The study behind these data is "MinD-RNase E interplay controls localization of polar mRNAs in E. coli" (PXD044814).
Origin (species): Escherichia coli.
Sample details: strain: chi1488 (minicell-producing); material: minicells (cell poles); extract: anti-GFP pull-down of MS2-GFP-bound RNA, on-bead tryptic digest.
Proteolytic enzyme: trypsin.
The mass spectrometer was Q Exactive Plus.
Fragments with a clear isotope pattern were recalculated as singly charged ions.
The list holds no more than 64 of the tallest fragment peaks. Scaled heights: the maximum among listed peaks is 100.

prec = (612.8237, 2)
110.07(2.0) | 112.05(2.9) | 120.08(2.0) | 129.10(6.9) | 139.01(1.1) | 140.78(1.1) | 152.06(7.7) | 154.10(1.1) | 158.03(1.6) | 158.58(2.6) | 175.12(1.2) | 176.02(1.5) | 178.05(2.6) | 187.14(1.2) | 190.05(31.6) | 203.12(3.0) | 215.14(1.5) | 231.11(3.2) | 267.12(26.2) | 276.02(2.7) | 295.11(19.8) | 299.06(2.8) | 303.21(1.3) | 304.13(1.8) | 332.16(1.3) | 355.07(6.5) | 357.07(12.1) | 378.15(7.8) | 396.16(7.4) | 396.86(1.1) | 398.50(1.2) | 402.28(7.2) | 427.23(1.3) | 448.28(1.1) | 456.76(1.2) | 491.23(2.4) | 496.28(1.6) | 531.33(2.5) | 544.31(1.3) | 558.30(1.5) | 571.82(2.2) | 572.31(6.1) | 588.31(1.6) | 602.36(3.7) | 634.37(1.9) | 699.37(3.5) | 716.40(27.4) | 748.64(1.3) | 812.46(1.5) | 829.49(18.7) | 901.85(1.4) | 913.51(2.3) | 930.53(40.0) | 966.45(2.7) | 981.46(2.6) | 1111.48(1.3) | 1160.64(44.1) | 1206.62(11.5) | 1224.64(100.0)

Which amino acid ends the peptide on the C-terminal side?
Lysine, written K.

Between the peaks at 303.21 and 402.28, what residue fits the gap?
The observed gap, 99.07, agrees with the residue mass of valine (V), 99.07.

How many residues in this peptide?
10 residues long.

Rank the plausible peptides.
#1 M(ox)FTINAEVRK, high

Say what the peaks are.
m/z 120.08: F immonium
m/z 129.10: y1-H2O
m/z 231.11: b2-CH4SO
m/z 267.12: a2
m/z 295.11: b2
m/z 303.21: y2
m/z 332.16: b3-CH4SO
m/z 378.15: b3-H2O
m/z 396.16: b3
m/z 402.28: y3
m/z 456.76: y8-H2O++
m/z 491.23: b4-H2O
m/z 531.33: y4
m/z 602.36: y5
m/z 716.40: y6
m/z 812.46: y7-NH3
m/z 829.49: y7
m/z 913.51: y8-NH3
m/z 930.53: y8
m/z 1224.64: precursor

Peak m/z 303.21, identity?
m/z 303.21, ion y2, the last 2 residues (RK), charge 1+.

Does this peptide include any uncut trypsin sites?
The number of missed sites is 1: after R9.

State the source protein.
Large ribosomal subunit protein bL25 (rplY, Q8XE69), residues 1 to 10.